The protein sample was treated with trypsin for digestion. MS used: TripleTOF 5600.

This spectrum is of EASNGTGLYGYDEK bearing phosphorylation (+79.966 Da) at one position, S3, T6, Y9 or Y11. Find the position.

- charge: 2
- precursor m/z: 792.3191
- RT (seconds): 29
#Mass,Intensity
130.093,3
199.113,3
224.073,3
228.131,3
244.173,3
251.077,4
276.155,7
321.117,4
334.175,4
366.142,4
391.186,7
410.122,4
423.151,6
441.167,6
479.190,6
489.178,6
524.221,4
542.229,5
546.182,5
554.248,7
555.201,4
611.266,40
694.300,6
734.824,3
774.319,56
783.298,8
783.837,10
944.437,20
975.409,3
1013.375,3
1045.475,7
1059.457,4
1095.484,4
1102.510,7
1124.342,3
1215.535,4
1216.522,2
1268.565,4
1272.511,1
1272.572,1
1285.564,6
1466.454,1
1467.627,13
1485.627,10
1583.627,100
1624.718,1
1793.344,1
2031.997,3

Evidence: y9 at 1045.475 and y10 at 1102.510. Fits S3. Does not fit T6. Fits S3, not Y9: y6 at 774.319, y8 at 944.437 and y9 at 1045.475. The evidence from y5 at 611.266, y6 at 774.319 and y8 at 944.437 fits S3 and not Y11. EAS[Phospho]NGTGLYGYDEK, with S3 as the site.

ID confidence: almost certain, 99%
Peaks accounted for: 1583.627 (precursor), 774.319 (y6), 611.266 (y5), 944.437 (y8), 783.298 (precursor-H2O++), 391.186 (y3), 276.155 (y2), 554.248 (y4), 1045.475 (y9), 1102.510 (y10), 441.167 (b5-H3PO4), 1285.564 (y12-H3PO4), 542.229 (b6-H3PO4), 334.175 (internal GLY), 1095.484 (b11-H3PO4), 1013.375 (b10-NH3)